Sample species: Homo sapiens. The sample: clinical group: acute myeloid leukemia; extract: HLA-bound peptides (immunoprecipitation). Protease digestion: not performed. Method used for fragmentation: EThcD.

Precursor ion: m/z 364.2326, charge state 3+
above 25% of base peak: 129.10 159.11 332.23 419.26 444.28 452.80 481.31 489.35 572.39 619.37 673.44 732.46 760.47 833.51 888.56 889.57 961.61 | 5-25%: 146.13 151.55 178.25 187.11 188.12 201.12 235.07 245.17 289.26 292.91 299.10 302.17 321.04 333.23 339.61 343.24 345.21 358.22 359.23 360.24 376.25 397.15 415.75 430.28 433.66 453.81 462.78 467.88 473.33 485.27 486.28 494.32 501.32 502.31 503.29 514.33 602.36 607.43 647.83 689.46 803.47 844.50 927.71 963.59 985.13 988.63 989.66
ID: ELIFVLTKK
Estimated confidence: 0.95
Modified residues: none; Elemental formula: C53H91N11O13; Calculated monoisotopic mass: 1089.6798 Da; Bond coverage: 5 of 8; Order taken from the database: E1-F4
Peak assignments:
m/z 376.25: y3
m/z 489.35: y4
m/z 245.17: y4²⁺
m/z 360.24: z3
m/z 473.33: z4
m/z 572.39: z5
m/z 503.29: b4
m/z 602.36: b5
m/z 619.37: c5
m/z 732.46: c6
m/z 833.51: c7
m/z 961.61: c8
m/z 481.31: c8²⁺
m/z 129.10: y1-H2O
m/z 359.23: y3-NH3
m/z 485.27: b4-H2O
m/z 358.22: precursor-H2O³⁺
m/z 343.24: internal LTK